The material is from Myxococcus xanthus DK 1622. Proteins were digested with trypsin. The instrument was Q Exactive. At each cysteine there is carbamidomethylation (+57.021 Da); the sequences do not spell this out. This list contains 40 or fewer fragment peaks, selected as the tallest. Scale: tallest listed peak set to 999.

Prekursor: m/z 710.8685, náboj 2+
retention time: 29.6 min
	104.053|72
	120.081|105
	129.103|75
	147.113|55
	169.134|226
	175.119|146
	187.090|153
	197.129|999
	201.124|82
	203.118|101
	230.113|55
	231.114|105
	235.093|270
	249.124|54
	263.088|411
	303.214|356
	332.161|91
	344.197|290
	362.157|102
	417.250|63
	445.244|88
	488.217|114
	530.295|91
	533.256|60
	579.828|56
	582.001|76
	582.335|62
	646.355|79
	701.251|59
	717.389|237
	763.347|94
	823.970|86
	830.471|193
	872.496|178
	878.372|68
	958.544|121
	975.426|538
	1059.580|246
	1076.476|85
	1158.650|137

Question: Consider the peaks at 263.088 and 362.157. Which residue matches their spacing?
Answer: The spacing of 99.069 matches valine (V), whose residue mass is 99.068.

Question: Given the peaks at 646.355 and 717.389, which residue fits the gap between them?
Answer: A residue mass of 71.037, that of alanine (A), matches the observed gap of 71.034.

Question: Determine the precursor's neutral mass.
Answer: M = (m/z − 1.00728) × 2 = 1419.722 Da.

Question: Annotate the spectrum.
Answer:
- 104.053: immonium M
- 175.119: y1
- 235.093: a2
- 263.088: b2
- 303.214: y2
- 332.161: internal-MVT
- 362.157: b3
- 530.295: y9^2
- 579.828: y10^2
- 646.355: y5
- 717.389: y6
- 830.471: y7
- 1059.580: y9
- 1158.650: y10

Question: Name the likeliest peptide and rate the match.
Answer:
* MMVTQLAEVDKR (very high)

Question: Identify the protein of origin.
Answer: Uncharacterized protein (MXAN_0572, Q1DET2), residues 178 to 189.

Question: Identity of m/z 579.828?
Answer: The peak at m/z 579.828 comes from y10^2, that is, the last 10 residues (VTQLAEVDKR), charge 2+.